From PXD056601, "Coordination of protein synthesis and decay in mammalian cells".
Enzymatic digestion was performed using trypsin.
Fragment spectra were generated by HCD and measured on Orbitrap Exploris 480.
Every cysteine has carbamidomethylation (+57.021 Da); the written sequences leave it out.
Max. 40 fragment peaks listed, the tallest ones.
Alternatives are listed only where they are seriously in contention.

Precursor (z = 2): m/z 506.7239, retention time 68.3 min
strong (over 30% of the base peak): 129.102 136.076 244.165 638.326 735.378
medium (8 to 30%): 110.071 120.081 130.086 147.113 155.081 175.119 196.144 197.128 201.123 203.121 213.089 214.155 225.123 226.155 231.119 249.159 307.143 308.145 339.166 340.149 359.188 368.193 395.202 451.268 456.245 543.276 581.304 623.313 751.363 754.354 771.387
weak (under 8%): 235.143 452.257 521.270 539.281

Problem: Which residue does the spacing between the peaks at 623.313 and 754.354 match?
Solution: With a residue mass of 131.040, methionine (M) matches the gap of 131.041.

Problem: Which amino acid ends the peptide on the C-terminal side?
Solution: Arginine, symbol R.

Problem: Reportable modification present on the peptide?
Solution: Negative.

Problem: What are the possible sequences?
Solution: EEMGDYIR
Assignment confidence: almost certain
Other candidates: none in contention

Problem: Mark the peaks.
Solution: 136.08 (Y immonium) | 623.31 (y5) | 175.12 (y1) | 754.35 (y6) | 451.27 (y3)
Probably co-isolated: LYPGSVYGR (2+, m/z 506.27): 395.20 (y3) | 581.30 (y5) | 638.33 (y6) | 735.38 (y7)